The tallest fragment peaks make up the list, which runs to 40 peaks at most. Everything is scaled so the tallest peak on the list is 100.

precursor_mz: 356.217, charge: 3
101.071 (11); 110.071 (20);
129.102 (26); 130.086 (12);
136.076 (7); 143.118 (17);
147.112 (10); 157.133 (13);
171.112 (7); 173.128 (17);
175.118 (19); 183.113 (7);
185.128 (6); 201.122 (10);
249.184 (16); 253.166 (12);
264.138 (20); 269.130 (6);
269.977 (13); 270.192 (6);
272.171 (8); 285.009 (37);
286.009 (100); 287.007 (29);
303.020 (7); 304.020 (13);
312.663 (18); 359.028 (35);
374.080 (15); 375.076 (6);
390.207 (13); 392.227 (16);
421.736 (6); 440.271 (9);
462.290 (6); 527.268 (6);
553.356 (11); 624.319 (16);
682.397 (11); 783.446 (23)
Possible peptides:
1. LAVTELHKR (prob. 0.99)
Modified residues: none
Matched intensity: 20%
Bond coverage: 6 of 8
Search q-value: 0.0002
Precursor neutral mass: 1065.629 Da
Residues the ladder does not order: L1-A2, H7-K8
Fragment ions:
110.071 imm(H)
157.133 a2
175.118 y1
185.128 b2
392.227 y6++
440.271 y3
553.356 y4
682.397 y5
783.446 y6

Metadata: The proteins were cleaved with trypsin. The mass spectrometer was Q Exactive HF.